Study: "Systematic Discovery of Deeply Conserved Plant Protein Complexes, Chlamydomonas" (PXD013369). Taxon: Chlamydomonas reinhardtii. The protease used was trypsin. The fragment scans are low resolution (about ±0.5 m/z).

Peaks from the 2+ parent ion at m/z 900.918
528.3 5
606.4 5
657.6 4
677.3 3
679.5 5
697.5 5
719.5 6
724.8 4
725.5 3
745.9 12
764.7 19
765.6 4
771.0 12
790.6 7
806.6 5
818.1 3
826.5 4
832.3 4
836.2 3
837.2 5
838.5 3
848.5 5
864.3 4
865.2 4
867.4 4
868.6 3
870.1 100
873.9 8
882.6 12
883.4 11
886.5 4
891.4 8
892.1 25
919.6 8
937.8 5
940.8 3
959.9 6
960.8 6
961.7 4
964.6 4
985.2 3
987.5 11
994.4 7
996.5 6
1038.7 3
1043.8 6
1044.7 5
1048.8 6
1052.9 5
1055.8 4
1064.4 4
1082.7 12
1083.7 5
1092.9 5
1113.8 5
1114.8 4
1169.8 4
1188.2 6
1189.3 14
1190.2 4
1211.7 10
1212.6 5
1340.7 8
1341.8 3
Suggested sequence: EMSLEEYEALMAEKK
Estimated probability: 99%
PTMs: none
Explained intensity: 24%
Bond coverage: 7 of 14
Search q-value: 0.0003
Taxon: Chlamydomonas reinhardtii
What each peak is:
ion	m/z
y5	606.4
y13^2	771.0
y7	790.6
b7-H2O	864.3
b7	882.6
parent-H2O^2	892.1
y8	919.6
b9-H2O	1064.4
y9	1082.7
y9 iso1	1083.7
y10	1211.7
y10 iso1	1212.6
y11	1340.7
y11 iso1	1341.8